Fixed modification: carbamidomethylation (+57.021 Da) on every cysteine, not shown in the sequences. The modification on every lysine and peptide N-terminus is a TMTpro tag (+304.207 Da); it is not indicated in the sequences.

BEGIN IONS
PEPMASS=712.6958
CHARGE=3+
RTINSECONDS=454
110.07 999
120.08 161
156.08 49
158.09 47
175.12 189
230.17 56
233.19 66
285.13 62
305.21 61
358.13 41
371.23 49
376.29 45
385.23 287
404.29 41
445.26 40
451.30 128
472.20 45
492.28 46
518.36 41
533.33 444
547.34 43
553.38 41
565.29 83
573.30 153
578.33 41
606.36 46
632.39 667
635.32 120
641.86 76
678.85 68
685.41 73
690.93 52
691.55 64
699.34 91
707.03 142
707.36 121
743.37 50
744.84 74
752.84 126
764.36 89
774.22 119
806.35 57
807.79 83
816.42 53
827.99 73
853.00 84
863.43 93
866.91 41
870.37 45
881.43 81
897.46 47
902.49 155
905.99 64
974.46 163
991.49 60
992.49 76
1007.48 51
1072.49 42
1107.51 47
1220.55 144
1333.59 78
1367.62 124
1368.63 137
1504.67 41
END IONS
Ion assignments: y1 175.12; y5 635.32; y6 764.36; y7 863.43; y8 991.49; y10 1220.55; y11 1367.62; y12 1504.67; y12^2 752.84; y14^2 866.91; b1 404.29; b2 533.33; b3 632.39; b4^2 385.23; b7^2 573.30; b12^2 881.43; y1-NH3 158.09; y8-NH3 974.46; a1 376.29; p-NH3^3 707.03; int(HF) 285.13; int(NDQ) 358.13; int(DQVE) 472.20; immonium H 110.07; immonium F 120.08; tag ion 305.21; y11 M+1 1368.63
Best hit: VEVHFNDQVEEMSIR (confidence 0.99)
Molecular formula: C86[13C]7H147N23[15N]2O30S
Theoretical neutral mass: 2135.0642 Da
Precursor mass error: +0.6 ppm
Explained intensity: 65%
Cleavages seen: 11 of 14
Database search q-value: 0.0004
Taxon: Homo sapiens

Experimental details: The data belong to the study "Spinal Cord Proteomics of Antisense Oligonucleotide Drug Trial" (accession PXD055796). This sample is of Homo sapiens origin. Sample conditions: run type: fraction series; material: spinal cord tissue; extract: high-pH reversed-phase peptide fraction; fraction: 54. The enzyme used for digestion was trypsin. Fragmentation: HCD; instrument: Orbitrap Astral.